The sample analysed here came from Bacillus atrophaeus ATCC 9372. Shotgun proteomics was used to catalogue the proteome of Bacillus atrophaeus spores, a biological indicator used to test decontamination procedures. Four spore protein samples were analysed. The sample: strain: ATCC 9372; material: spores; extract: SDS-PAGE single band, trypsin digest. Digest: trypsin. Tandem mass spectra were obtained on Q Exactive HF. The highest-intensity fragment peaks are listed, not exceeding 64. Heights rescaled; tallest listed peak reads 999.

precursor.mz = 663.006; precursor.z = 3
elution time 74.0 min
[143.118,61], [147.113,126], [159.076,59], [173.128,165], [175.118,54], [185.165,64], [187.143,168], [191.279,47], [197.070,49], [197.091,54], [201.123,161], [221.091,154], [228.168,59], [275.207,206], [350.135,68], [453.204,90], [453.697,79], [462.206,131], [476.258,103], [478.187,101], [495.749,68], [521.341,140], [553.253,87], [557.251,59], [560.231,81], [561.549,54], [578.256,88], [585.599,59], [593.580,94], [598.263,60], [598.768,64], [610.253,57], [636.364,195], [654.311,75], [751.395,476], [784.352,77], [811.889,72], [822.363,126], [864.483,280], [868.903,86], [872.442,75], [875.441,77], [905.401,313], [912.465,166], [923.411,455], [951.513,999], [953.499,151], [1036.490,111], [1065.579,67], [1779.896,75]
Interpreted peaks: 147.113 is y1 +K, 275.207 is y2 +K, 521.341 is y4 +FV, 636.364 is y5 +D, 751.395 is y6 +D, 864.483 is y7 +L, 951.513 is y8 +S, 476.258 is y8++, 912.465 is y16++, 221.091 is b2 +YG, 350.135 is b3 +E, 478.187 is b4 +Q, 822.363 is b7 +KSE, 923.411 is b8 +T, 462.206 is b8++, 1036.490 is b9 +I, 875.441 is y15-NH3++, 905.401 is b8-H2O, 453.204 is b8-H2O++, 453.697 is b8-NH3++, 553.253 is b10-H2O++, 173.128 is int(IS-CO), 201.123 is int(IS), 228.168 is int(VK)
Candidates:
1. YGEQKSETISLDDFVKK	secure, 99%
Mods: none
Formula: C88H139N21O31
Monoisotopic mass: 1985.9946 Da
Bonds covered: 13 of 16
Protein: Threonine--tRNA ligase (thrS, A0ABM5LZS5)
Residues: 620-636
Neutral mass: 1985.996 Da
Order not shown by the fragments: K5-E7, F14-V15